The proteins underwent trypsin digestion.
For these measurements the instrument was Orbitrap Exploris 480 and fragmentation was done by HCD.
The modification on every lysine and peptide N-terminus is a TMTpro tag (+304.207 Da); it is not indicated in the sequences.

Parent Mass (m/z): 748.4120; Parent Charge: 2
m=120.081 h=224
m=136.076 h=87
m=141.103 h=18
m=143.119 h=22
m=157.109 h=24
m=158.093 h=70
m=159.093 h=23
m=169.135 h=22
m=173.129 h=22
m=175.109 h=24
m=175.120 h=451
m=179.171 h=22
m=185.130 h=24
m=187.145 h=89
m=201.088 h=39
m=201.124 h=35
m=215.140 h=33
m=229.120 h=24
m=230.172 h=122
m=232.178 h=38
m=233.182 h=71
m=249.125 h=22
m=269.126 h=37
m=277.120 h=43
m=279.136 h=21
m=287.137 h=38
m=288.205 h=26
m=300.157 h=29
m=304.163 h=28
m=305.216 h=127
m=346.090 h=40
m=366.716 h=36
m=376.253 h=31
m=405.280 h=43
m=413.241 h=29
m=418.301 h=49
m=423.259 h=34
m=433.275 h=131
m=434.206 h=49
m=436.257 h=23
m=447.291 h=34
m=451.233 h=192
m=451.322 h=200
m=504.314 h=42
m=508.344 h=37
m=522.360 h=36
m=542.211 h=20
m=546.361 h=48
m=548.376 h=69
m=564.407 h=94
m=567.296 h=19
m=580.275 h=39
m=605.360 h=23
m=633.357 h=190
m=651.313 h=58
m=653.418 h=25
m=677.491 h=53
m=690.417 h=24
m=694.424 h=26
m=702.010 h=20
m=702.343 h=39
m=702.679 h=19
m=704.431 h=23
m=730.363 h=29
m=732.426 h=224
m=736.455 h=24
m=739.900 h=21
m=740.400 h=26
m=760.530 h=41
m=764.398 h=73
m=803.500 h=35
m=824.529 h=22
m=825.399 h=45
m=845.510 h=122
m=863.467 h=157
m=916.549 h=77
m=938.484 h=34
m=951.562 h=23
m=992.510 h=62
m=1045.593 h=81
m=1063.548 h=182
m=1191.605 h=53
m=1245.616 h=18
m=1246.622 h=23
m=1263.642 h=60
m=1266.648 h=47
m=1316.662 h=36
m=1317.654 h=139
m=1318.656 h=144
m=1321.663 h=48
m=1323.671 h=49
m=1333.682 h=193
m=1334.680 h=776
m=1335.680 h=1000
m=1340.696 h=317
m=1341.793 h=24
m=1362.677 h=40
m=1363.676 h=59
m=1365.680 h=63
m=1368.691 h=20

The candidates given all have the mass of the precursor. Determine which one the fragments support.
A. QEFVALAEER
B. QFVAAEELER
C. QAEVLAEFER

C fits best.

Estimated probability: 99%
Peaks accounted for:
immonium F	120.081
y1-H2O	157.109
y1-NH3	158.093
y1	175.120
y2-NH3	287.137
internal-AEV	300.157
y2	304.163
cleaved tag	305.216
a1	405.280
internal-AEVL	413.241
b1	433.275
y3-NH3	434.206
y3	451.233
b2	504.314
y4	580.275
a3	605.360
b3	633.357
y5	651.313
a4	704.431
b4	732.426
precursor-NH3 2+	739.900
precursor-NH3 2+ 13C	740.400
y6	764.398
b5	845.510
y7	863.467
b6	916.549
y8	992.510
b7	1045.593
y9	1063.548